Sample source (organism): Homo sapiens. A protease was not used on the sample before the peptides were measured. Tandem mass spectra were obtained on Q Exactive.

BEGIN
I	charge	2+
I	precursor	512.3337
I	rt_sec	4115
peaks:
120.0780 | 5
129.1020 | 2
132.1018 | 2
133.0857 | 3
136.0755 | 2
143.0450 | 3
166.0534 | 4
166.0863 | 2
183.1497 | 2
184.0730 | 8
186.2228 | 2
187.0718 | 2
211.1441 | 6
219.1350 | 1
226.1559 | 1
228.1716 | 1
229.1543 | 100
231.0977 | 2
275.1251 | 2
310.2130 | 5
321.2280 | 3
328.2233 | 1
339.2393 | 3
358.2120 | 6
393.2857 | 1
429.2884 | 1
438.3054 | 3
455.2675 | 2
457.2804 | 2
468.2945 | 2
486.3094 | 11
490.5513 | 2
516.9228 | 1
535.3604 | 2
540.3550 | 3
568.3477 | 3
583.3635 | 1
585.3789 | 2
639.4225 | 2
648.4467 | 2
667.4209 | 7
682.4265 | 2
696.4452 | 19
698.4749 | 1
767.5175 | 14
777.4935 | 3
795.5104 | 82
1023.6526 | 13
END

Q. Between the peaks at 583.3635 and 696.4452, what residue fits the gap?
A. Spacing 113.0817 -> leucine or isoleucine (L/I), residue mass 113.0841.

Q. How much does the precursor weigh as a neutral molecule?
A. 1022.653 Da, calculated as (m/z − 1.00728) × 2.

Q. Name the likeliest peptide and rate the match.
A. KPLFPLVPL - high

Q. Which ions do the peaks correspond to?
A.
120.0780 → immonium F
132.1018 → y1
211.1441 → y2-H2O
226.1559 → b2
229.1543 → y2
310.2130 → y3-H2O
321.2280 → b3-H2O
328.2233 → y3
339.2393 → b3
358.2120 → PLF internal
455.2675 → PLFP internal
457.2804 → FPLV internal
468.2945 → b4-H2O
486.3094 → b4
568.3477 → PLFPL internal
583.3635 → b5
667.4209 → PLFPLV internal
696.4452 → b6
767.5175 → a7
777.4935 → b7-H2O
795.5104 → b7

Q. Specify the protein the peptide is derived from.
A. Transmembrane protein 14B (TMEM14B, Q9NUH8), residues 3 to 11 (other genes whose proteins hold it: 1).

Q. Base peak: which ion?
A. You are looking at y2 at m/z 229.1543, which corresponds to the last 2 residues (PL), charge 1+.